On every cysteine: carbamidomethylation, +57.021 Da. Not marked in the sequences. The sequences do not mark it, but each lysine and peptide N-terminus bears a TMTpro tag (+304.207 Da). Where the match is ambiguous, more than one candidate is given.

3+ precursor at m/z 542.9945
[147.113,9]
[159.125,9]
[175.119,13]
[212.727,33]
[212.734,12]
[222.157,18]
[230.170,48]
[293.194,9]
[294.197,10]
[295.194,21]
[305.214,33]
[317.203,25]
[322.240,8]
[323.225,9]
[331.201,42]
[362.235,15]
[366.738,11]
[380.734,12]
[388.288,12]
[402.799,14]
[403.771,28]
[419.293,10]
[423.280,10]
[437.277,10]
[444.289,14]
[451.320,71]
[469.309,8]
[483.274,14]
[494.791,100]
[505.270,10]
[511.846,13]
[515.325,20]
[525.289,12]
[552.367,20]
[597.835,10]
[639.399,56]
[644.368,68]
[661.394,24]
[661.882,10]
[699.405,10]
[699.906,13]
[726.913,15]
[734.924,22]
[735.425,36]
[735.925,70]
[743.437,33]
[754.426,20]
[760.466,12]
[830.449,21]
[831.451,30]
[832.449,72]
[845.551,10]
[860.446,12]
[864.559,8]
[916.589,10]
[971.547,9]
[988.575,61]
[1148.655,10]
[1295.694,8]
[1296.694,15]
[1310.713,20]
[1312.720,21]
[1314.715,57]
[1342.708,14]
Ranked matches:
1) RAEVLDSTK 99%
Modified residues: only the fixed ones; Elemental formula: C58[13C]14H125N15[15N]4O22; Calculated mass: 1625.9598 Da; Precursor mass error: +1.2 ppm; Intensity explained: 41%; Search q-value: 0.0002; Protein match: Cytochrome b-c1 complex subunit Rieske, mitochondrial (Uqcrfs1, P20788); Protein's organism: Rattus norvegicus; Neutral mass: 1625.962 Da; Order not fixed by the main ion series: R1-E3
Assigned peaks:
| m/z | ion |
|---|---|
| 451.320 | y1 +K |
| 552.367 | y2 +T |
| 639.399 | y3 +S |
| 754.426 | y4 +D |
| 661.394 | b3 +RAE |
| 331.201 | b3^2 |
| 760.466 | b4 +V |
| 380.734 | b4^2 |
| 437.277 | b5^2 +L |
| 988.575 | b6 +D |
| 494.791 | b6^2 |
| 1148.655 | y8-H2O |
| 515.325 | b2-NH3 |
| 644.368 | b3-NH3 |
| 743.437 | b4-NH3 |
| 971.547 | b6-NH3 |
| 305.214 | tag ion |

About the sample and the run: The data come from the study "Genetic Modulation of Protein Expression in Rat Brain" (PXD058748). Sample species: Rattus norvegicus. The sample: material: whole brain. Enzyme used for proteolysis: trypsin. Spectra were acquired by HCD fragmentation; the instrument was Orbitrap Fusion.